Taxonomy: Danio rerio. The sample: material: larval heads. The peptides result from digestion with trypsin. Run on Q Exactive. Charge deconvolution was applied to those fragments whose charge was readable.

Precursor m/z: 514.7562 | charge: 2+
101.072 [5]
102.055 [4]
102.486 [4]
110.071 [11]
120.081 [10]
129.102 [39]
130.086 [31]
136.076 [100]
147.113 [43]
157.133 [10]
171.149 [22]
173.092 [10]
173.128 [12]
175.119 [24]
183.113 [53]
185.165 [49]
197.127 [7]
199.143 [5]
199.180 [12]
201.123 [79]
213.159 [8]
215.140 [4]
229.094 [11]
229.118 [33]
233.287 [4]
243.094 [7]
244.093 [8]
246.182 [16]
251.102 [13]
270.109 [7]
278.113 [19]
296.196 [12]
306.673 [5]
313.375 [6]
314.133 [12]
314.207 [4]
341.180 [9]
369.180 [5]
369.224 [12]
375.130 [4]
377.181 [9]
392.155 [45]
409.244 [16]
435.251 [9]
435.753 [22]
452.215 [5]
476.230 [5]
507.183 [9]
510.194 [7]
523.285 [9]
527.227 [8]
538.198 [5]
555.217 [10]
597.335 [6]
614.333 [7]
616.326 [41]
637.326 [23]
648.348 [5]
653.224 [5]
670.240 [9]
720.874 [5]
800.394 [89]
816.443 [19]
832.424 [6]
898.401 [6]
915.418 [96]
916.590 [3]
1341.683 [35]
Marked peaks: 147.113 (y1+), 246.182 (y2+), 409.244 (y3+), 523.285 (y4+), 637.326 (y5+), 800.394 (y6+), 915.418 (y7+), 229.118 (b2+), 129.102 (y1-H2O+), 130.086 (y1-NH3+), 898.401 (y7-NH3+), 201.123 (a2+), 229.094 (internal NN), 278.113 (internal YN), 377.181 (internal NYV), 392.155 (internal YNN), 507.183 (internal DYNN), 555.217 (internal YNNY), 136.076 (immonium Y)
Best match: LDYNNYVK
ID confidence: firm, 99%
Modified residues: none; Explained intensity: 55%; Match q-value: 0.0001; Protein: Nebulin isoform X1 (neb, A0AC58GGB3); Taxon: Danio rerio; Residues the ladder does not order: none